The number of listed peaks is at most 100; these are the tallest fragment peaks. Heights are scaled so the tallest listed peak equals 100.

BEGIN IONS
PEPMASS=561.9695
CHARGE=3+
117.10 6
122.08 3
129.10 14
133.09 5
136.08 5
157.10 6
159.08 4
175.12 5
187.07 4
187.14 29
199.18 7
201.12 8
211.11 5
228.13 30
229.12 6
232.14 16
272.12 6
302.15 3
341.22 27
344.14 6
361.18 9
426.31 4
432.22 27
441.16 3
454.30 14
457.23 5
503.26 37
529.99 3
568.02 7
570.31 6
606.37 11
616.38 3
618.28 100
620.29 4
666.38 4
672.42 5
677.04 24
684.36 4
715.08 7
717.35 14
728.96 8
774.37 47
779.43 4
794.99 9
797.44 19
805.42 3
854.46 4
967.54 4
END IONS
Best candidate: VQLILDDLGVDAAEGR, 99%
Mods: none; Elemental formula: C72H122N20O26; Monoisotopic mass: 1682.8839 Da; Intensity explained: 72%; Bond coverage: 12 of 15; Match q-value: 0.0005; Source protein: Voltage-gated potassium channel regulatory subunit KCNF1 (Kcnf1, Q7TSH7)
Labelled peaks: 129.10 -> int(GV-28); 157.10 -> int(GV); 159.08 -> int(DA-28); 175.12 -> y1; 187.07 -> int(DA); 201.12 -> int(LD-28); 211.11 -> b2-17; 228.13 -> b2; 229.12 -> int(LD); 232.14 -> y2; 272.12 -> int(GVD); 341.22 -> b3; 344.14 -> int(LDD); 361.18 -> y3; 426.31 -> a4; 432.22 -> y4; 454.30 -> b4; 457.23 -> int(ILDD); 503.26 -> y5; 618.28 -> y6; 717.35 -> y7; 774.37 -> y8; 779.43 -> b7-18; 797.44 -> b7; 967.54 -> b9

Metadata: Source organism: Mus musculus. The enzyme used for digestion was trypsin. Mass spectrometer used: Q Exactive.